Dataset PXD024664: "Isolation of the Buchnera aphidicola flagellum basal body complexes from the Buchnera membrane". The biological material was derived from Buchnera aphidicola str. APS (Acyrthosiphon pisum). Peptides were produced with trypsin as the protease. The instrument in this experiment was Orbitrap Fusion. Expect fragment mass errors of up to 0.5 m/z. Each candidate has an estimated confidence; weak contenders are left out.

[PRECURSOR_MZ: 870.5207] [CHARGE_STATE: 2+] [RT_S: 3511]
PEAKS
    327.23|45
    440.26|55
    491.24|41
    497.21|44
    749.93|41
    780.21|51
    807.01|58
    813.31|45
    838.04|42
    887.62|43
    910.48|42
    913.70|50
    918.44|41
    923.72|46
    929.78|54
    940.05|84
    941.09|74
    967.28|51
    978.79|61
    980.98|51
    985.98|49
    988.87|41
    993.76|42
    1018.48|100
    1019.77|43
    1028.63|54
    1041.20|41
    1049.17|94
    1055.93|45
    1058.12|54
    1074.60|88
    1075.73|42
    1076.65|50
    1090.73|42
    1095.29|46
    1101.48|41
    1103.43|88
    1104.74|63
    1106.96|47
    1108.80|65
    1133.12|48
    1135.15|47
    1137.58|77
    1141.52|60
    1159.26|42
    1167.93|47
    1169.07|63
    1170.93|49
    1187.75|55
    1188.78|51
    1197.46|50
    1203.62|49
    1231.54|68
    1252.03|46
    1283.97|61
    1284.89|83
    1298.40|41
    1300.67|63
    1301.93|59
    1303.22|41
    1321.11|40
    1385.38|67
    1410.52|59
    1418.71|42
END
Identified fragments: 1074.60 y9; 1187.75 y10; 1300.67 y11; 440.26 b4; 978.79 b9; 1075.73 y9 M+1; 1188.78 y10 M+1
Sequence: LLNVILLQAEMLELK (0.90)
Formula: C80H142N18O22S
Theoretical neutral mass: 1739.0267 Da
Cleavages seen: 4 of 14
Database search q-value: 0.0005
Source protein: Translation initiation factor IF-2 (infB, P57458)
Observed mass: 1739.027 Da